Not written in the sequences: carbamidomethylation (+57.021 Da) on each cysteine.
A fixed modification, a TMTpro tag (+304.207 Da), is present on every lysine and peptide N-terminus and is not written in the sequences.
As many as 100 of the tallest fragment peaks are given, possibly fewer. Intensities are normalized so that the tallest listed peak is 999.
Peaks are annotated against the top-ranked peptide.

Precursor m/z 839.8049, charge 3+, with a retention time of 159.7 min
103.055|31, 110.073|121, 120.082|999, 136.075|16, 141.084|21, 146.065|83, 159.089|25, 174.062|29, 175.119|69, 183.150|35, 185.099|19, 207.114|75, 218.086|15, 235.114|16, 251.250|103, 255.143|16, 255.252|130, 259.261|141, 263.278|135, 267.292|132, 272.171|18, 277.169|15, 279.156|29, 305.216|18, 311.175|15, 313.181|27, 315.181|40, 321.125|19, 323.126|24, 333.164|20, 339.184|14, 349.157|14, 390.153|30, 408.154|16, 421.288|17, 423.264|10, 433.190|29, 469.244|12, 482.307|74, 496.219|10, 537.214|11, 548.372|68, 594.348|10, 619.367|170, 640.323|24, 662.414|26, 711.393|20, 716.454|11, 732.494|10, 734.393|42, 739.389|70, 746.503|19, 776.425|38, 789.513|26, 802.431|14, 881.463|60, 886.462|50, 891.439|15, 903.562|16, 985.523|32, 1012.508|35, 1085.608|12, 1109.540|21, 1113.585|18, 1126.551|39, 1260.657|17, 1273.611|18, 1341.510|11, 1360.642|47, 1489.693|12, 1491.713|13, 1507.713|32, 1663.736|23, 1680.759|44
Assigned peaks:
F immonium	120.08
b4	739.39
y2	548.37
b5	886.46
b6	985.52
y5	789.51
b3	640.32
a4	711.39
tag ion	305.22
b7	1113.59
b8	1260.66
Y immonium	136.08
y6	903.56
y4	732.49
First choice: DYGVFVQFPSGLNGLAPK - secure, 99%
Formula: C106[13C]14H183N23[15N]4O31
Monoisotopic mass: 2516.3924 Da
Error: +0.2 ppm
Share of listed intensity explained: 37%
Bond coverage: 10 of 17
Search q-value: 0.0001
Observed mass: 2516.393 Da
Residues the ladder does not order: D1-G3, P9-L12, L15-A16, P17-K18

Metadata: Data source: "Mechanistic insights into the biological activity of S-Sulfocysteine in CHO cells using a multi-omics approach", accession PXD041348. The analysed material came from Cricetulus griseus. Experimental condition: run type: fraction series; strain: CHO-K1 GS; material: cells; extract: tryptic peptides, high pH reversed-phase fraction; fraction: fraction 4. Digestion enzyme: trypsin. Acquisition was done on timsTOF Pro.